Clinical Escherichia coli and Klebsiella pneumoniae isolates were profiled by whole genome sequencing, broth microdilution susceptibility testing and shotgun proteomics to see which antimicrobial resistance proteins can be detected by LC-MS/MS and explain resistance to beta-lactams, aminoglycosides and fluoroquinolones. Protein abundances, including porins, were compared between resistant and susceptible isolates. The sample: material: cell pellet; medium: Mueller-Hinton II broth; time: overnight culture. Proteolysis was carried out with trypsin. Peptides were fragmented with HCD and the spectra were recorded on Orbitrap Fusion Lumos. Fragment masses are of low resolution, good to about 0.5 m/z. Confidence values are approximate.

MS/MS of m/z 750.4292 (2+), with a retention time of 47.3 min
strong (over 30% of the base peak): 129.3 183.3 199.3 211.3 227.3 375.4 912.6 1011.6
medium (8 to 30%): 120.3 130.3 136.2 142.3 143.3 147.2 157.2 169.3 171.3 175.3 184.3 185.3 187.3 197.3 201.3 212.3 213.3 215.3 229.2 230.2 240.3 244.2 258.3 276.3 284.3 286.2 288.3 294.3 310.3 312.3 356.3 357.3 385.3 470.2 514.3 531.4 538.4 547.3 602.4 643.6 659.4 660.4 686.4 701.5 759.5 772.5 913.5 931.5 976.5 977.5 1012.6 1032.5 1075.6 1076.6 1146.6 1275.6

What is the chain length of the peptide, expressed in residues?
Length: 14 residues.

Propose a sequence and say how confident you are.
ITPIVGM(+15.99)LQGVVEK 99%

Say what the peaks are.
375.4: y3, 129.3: y1-H2O, 187.3: a2, 976.5: y9, 1075.6: y10, 531.4: y5, 215.3: b2, 147.2: y1, 643.6: y12(2+), 1076.6: y10 13C, 258.3: y2-H2O, 276.3: y2, 659.4: y6, 977.5: y9 13C, 772.5: y7, 312.3: b3, 197.3: b2-H2O, 538.4: y10(2+), 294.3: b3-H2O, 284.3: a3, 514.3: y5-NH3

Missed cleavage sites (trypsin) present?
No site was missed.

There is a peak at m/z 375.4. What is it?
Ion: y3. m/z: 375.4. Corresponds to the last 3 residues (VEK), charge 1+.